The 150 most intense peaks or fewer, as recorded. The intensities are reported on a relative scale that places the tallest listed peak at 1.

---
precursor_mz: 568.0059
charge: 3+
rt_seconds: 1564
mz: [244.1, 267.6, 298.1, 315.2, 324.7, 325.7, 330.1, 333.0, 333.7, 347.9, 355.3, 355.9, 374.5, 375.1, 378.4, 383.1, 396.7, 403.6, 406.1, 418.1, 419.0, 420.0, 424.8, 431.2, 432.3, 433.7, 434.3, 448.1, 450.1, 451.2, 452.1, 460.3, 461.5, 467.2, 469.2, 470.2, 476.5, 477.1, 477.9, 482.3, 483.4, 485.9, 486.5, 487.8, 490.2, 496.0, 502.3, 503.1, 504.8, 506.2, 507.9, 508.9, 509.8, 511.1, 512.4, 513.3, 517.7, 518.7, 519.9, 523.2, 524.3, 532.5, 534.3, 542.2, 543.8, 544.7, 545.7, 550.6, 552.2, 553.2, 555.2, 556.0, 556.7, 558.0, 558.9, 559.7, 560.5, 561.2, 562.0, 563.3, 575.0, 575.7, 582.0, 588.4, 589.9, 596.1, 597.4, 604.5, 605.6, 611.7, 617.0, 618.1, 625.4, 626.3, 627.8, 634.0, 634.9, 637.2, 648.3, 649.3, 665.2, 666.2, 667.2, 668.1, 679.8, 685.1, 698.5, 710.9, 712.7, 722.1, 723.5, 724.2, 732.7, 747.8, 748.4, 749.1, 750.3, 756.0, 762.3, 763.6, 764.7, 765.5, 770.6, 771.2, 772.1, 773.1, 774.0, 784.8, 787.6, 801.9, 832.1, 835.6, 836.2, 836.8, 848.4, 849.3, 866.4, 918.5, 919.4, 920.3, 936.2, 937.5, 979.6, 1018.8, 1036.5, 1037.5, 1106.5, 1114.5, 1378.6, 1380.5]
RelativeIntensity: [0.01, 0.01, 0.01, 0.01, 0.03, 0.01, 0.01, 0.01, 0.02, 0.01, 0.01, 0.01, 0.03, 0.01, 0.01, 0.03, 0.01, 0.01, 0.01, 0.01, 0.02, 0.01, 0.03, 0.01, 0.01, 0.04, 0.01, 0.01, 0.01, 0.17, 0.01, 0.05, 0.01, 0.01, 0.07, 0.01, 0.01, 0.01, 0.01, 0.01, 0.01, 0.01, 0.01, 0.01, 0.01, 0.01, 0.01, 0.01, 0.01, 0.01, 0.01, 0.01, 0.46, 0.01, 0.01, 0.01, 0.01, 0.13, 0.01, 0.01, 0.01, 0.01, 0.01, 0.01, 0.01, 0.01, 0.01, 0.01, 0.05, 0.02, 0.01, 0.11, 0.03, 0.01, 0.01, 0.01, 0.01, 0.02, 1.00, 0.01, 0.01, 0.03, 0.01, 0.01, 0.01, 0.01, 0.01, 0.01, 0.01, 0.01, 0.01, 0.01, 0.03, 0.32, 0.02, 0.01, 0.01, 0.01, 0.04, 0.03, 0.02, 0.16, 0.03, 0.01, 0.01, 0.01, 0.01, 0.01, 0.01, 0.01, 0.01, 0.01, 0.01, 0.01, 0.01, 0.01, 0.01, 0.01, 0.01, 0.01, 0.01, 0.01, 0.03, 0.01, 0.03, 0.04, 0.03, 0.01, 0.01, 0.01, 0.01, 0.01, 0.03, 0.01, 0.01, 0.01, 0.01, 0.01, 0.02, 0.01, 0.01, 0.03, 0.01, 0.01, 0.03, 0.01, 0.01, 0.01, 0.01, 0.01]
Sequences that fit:
#1 [+304.2054]-VGDFITVNTK[+304.2054] (0.99)
Calculated mass: 1700.9922 Da
Share of listed intensity explained: 72%
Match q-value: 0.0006
Order not fixed by the main ion series: V1-I5
Fragment ions:
  333.7 y3++
  383.1 y4++
  419.0 b5++
  424.8 y5-H2O++
  433.7 y5++
  451.2 y1+
  452.1 y1+ iso1
  460.3 b6-H2O++
  469.2 b6++
  509.8 b7-H2O++
  518.7 b7++
  552.2 y2+
  562.0 parent-H2O+++
  575.7 b8++
  626.3 b9++
  648.3 y3-H2O+
  666.2 y3+
  667.2 y3+ iso1
  836.2 b5+
  919.4 b6-H2O+
  920.3 b6-H2O+ iso1
  937.5 b6+
  1036.5 b7+
  1037.5 b7+ iso1

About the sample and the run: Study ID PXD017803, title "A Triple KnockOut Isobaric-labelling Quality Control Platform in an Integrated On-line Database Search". Taxonomy: Saccharomyces cerevisiae. The digestion used trypsin. Fragmentation technique: CID. Fragments were measured at unit resolution, so match them within 0.5 m/z.